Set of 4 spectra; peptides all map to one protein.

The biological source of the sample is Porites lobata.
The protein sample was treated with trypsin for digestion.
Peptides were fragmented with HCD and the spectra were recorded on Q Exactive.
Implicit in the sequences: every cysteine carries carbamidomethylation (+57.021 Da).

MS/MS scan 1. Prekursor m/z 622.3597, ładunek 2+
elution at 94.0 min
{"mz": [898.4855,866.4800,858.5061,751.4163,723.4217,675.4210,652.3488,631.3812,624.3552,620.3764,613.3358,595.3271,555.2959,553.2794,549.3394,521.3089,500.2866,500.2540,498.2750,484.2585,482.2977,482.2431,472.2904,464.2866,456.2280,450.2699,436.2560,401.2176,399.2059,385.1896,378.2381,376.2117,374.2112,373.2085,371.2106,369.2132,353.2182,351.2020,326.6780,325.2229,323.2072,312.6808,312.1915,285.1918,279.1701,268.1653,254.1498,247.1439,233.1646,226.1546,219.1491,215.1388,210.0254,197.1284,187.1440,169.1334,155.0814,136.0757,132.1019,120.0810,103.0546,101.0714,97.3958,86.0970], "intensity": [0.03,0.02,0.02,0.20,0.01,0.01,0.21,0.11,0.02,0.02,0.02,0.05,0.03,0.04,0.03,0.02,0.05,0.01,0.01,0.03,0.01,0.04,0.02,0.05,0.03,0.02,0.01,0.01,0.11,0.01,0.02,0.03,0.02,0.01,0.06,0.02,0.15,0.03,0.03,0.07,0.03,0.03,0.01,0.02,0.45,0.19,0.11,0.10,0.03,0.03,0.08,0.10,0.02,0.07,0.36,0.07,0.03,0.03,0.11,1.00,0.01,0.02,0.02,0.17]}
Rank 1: TIPVAMPGVVFL
Match confidence: almost certain, 99%
Fragment ions: immonium L/I at 86.0970 | immonium F at 120.0810 | y1 at 132.1019 | int. PG at 155.0814 | a2 at 187.1440 | b2-H2O at 197.1284 | b2 at 215.1388 | int. VF-CO at 219.1491 | int. VF at 247.1439 | int. PGV at 254.1498 | int. PVA at 268.1653 | y2 at 279.1701 | b3 at 312.1915 | int. PGVV at 353.2182 | y3 at 378.2381 | int. MPGV at 385.1896 | int. PVAM at 399.2059 | b5-H2O at 464.2866 | b5 at 482.2977 | int. PGVVF at 500.2866 | int. PVAMPG at 553.2794 | b6-H2O at 595.3271 | b6 at 613.3358 | y6 at 631.3812 | b9 at 866.4800

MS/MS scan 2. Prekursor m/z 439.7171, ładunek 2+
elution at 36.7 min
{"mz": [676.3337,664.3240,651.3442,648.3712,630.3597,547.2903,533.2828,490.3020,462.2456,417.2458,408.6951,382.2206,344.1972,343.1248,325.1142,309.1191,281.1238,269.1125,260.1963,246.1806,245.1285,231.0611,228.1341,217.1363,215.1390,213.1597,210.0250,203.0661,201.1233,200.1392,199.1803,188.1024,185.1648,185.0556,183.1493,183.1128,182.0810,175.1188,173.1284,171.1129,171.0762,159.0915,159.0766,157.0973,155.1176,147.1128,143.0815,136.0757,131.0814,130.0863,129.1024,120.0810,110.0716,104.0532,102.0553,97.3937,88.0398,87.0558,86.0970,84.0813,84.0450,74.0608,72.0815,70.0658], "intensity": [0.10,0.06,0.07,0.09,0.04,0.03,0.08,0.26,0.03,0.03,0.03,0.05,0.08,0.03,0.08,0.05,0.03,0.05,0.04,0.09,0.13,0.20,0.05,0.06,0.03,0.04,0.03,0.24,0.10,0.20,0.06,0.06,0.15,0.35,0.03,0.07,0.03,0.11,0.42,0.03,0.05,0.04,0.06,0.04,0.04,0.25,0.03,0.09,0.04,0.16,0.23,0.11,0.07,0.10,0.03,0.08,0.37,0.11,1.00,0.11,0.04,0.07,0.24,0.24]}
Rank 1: DDGTPFVK
Match confidence: highly likely, 95%
Fragment ions: immonium P at 70.0658 | immonium V at 72.0815 | immonium T at 74.0608 | immonium K-NH3 at 84.0813 | a1 at 88.0398 | immonium F at 120.0810 | y1-H2O at 129.1024 | y1-NH3 at 130.0863 | y1 at 147.1128 | a2 at 203.0661 | b2 at 231.0611 | y2 at 246.1806 | int. PFV at 344.1972 | y4 at 490.3020 | y6-H2O at 630.3597 | y6 at 648.3712

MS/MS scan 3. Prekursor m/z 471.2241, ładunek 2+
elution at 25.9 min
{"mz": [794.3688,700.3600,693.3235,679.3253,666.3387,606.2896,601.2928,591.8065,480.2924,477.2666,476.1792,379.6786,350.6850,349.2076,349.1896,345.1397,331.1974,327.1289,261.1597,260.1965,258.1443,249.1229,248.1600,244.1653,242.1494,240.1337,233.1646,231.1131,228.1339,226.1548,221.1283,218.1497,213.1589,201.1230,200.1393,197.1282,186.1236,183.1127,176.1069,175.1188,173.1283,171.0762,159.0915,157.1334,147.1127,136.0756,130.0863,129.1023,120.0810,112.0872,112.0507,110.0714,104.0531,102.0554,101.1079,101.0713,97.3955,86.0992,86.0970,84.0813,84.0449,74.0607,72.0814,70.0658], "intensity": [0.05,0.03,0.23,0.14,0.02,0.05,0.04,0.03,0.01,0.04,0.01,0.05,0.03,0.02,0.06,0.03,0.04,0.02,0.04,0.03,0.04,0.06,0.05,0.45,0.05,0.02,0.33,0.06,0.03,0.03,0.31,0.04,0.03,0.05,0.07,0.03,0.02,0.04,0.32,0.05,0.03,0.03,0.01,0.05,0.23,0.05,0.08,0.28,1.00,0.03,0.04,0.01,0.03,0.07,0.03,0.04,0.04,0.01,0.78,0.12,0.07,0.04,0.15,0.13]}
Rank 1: FTSGAEMAK
Match confidence: almost certain, 99%
Fragment ions: immonium T at 74.0607 | immonium E-H2O at 84.0449 | immonium K-NH3 at 84.0813 | immonium K at 101.1079 | immonium E at 102.0554 | immonium M at 104.0531 | immonium F at 120.0810 | y1-H2O at 129.1023 | y1-NH3 at 130.0863 | y1 at 147.1127 | y2-H2O at 200.1393 | y2-NH3 at 201.1230 | y2 at 218.1497 | a2 at 221.1283 | b2-H2O at 231.1131 | b2 at 249.1229 | int. SGAE at 345.1397 | y3 at 349.1896 | y6 at 606.2896 | y7 at 693.3235 | y8 at 794.3688

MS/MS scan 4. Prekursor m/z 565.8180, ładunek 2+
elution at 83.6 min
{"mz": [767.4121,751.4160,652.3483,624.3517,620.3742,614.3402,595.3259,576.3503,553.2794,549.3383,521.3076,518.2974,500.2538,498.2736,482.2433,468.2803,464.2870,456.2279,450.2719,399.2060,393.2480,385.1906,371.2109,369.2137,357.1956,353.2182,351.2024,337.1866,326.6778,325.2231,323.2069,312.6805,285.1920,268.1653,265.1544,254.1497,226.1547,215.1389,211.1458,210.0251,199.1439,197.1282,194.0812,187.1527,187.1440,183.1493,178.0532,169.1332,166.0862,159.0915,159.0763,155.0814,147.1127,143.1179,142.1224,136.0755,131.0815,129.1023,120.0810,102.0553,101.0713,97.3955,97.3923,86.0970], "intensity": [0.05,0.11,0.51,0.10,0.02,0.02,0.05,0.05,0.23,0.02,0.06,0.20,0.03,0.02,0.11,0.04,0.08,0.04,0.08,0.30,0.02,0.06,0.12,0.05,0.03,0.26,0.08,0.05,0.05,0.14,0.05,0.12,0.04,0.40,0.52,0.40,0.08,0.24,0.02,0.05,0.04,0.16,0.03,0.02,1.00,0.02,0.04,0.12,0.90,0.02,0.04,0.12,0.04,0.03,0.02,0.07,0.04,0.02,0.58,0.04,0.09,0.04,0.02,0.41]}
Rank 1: TIPVAMPGVVF
Match confidence: almost certain, 99%
Fragment ions: immonium L/I at 86.0970 | immonium F at 120.0810 | int. PG at 155.0814 | y1 at 166.0862 | int. IP-CO at 183.1493 | a2 at 187.1440 | b2-H2O at 197.1282 | int. VV at 199.1439 | int. IP at 211.1458 | b2 at 215.1389 | int. PGV at 254.1497 | y2 at 265.1544 | int. PVA at 268.1653 | int. PGVV at 353.2182 | int. MPGV at 385.1906 | b4-H2O at 393.2480 | int. PVAM at 399.2060 | b5-H2O at 464.2870 | y5 at 518.2974 | int. PVAMPG at 553.2794 | b6-H2O at 595.3259 | b8 at 767.4121

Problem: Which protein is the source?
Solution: Fructose-bisphosphate aldolase (PLOB_00017641, A0ABN8NH48).

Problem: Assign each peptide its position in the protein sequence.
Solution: FTSGAEMAK (61-69), DDGTPFVK (86-93), TIPVAMPGVVF (257-267), TIPVAMPGVVFL (257-268).

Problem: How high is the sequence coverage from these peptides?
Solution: Together they cover 29 out of 359 residues (8%).